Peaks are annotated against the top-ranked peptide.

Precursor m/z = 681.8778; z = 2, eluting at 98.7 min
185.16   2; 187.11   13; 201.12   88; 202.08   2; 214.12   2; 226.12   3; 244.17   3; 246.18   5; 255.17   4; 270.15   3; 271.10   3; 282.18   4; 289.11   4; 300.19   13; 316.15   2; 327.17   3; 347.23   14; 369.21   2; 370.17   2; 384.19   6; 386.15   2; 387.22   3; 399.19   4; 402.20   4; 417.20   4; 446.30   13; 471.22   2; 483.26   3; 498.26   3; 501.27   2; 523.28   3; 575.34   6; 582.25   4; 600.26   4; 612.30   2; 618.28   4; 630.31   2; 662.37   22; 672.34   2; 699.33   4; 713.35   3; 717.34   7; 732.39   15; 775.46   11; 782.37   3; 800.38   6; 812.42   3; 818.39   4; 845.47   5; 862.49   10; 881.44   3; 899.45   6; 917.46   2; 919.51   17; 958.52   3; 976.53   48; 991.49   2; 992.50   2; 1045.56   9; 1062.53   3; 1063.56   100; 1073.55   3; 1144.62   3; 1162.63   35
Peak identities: y11 at 1063.56, b2 at 201.12, y10 at 976.53, y12 at 1162.63, y6 at 662.37, y9 at 919.51, y3 at 347.23, y4 at 446.30, internal-VS at 187.11, b3 at 300.19, y7 at 775.46, y8 at 862.49, y11-H2O at 1045.56, b10-H2O at 899.45, y5 at 575.34, y2 at 246.18, b3-H2O at 282.18, internal-SGGS at 289.11, internal-SLSE at 417.20, y12-H2O at 1144.62, y10-H2O at 958.52, b4 at 387.22, y11-H2O(2+) at 523.28, b6-H2O at 483.26, internal-SGG at 202.08, b6 at 501.27, b10 at 917.46, internal-SEV at 316.15, b4-H2O at 369.21
Matches: {"SIVSGGSLSEVTVK": "very high"}
Modified residues: none
Backbone bonds with an ion: 11 of 13
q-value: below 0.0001
Source protein: ATP-dependent zinc metalloprotease FtsH (ftsH-2, Q8KFM5)
Residues: 78-91
Precursor neutral mass: 1361.741 Da
Stretches of unproven order: S1-I2, V13-K14

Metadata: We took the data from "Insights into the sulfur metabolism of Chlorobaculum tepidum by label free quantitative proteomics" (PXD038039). Organism of origin: Chlorobaculum tepidum TLS. Sample details: material: whole cell lysate; time: 20 hours post incubation. Digest: trypsin. Fragmented by HCD.